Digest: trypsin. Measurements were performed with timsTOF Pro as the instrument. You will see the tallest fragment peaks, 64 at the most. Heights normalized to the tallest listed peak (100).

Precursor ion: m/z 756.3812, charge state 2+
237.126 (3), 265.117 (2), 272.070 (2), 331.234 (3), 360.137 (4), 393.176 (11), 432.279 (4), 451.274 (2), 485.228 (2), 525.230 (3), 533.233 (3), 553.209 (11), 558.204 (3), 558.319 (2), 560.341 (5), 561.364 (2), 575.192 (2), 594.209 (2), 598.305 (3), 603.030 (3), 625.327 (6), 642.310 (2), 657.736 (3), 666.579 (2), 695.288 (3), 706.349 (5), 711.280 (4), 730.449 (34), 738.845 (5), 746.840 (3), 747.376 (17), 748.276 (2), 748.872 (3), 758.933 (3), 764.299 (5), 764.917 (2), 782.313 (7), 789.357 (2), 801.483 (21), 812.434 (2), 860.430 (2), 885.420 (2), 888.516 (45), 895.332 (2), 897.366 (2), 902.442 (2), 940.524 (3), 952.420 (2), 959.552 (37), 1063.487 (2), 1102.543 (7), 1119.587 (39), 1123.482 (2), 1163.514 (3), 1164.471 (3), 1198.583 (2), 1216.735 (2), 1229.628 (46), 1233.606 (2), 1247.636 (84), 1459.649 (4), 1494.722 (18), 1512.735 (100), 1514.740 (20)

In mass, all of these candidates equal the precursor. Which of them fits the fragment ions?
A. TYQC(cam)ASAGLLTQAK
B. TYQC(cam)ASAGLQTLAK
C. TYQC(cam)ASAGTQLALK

Answer: B
Looking at matched b and y ions, we get 13 for A, 15 for B and 12 for C.

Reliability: high, 99%
Peak identities:
a2	237.126
b2	265.117
y3	331.234
b3	393.176
y4	432.279
b4	553.209
y5	560.341
b6	711.280
y7	730.449
p-18(2+)	747.376
b7-18	764.299
b7	782.313
y8	801.483
y9	888.516
b9	952.420
y10	959.552
y11-17	1102.543
y11	1119.587
b11-18	1163.514
y12-18	1229.628
y12	1247.636